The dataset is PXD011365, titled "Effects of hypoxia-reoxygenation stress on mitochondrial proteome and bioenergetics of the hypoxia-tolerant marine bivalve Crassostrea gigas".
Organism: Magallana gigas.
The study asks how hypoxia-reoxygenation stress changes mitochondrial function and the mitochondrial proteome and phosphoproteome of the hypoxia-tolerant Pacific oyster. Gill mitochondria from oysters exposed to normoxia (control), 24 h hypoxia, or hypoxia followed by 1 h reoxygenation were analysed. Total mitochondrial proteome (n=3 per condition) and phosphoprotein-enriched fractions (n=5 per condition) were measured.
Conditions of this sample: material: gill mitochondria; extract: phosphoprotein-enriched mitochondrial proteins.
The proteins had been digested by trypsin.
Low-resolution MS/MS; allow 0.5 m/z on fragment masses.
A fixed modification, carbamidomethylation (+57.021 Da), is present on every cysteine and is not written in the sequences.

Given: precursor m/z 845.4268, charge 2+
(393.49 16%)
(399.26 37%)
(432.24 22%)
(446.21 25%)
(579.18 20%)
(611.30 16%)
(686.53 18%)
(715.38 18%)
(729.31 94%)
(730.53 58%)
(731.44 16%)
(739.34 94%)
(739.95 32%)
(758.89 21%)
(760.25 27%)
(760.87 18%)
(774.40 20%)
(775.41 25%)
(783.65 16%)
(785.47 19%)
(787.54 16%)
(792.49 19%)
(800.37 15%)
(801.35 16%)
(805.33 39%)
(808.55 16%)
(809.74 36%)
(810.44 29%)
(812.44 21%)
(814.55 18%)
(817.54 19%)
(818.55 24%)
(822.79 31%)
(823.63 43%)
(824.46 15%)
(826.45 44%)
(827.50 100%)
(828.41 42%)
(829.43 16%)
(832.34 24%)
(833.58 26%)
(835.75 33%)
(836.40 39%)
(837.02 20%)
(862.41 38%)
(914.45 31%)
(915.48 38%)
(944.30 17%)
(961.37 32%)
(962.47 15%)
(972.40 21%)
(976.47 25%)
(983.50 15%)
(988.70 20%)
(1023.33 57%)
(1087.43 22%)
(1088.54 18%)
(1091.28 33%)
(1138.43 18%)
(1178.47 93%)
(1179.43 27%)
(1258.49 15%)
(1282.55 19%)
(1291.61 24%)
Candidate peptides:
#1 IVWISDNGPEFGEVK, probability 0.99
Modifications: none
Molecular formula: C78H116N18O24
Error: -1.1 ppm
Explained intensity: 29%
Bonds covered: 9 of 14
Residues whose order the peaks leave open: I1-V2, P9-E10, G12-K15
Peak labels: 739.34 -> y13^2, 1178.47 -> y11, 836.40 -> precursor-H2O^2, 805.33 -> y7, 862.41 -> y8, 399.26 -> b3, 1091.28 -> y10, 810.44 -> b7-H2O, 1179.43 -> y11 M+1, 976.47 -> y9, 1291.61 -> y12, 432.24 -> y4, 579.18 -> y5, 800.37 -> a7, 1258.49 -> b11